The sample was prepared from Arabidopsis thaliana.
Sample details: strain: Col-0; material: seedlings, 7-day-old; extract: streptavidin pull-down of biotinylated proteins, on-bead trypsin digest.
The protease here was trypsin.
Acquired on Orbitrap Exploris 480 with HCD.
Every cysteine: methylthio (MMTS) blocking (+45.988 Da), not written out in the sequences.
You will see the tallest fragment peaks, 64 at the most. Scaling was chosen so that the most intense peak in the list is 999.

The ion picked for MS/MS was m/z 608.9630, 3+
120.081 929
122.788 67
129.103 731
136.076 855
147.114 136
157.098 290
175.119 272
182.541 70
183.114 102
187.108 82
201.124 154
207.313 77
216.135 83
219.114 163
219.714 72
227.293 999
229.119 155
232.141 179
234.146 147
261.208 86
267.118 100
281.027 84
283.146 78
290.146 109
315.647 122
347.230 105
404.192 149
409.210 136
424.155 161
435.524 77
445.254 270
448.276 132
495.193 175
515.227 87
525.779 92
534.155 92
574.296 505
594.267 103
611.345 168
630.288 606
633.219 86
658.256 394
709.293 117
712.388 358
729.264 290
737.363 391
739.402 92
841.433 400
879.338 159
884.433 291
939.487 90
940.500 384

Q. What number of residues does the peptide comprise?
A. 15 amino acid residues.

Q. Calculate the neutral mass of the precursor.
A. In daltons, 1823.867, from (m/z − 1.00728) × 3.

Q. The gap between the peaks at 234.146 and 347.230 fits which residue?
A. Gap: 113.084 | Match: leucine or isoleucine (L/I) | Residue mass: 113.084

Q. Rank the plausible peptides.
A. YMEYAVQVETYTLSK
Estimated confidence: confident, 99%

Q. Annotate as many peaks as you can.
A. 147.114 y(1)+, 234.146 y(2)+, 347.230 y(3)+, 448.276 y(4)+, 611.345 y(5)+, 712.388 y(6)+, 841.433 y(7)+, 940.500 y(8)+, 424.155 b(3)+, 658.256 b(5)+, 129.103 y(1)-H2O+, 216.135 y(2)-H2O+, 525.779 y(9)-H2O++, 267.118 a(2)+, 495.193 int. MEYA, 136.076 imm(Y)

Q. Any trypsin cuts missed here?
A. No site was missed.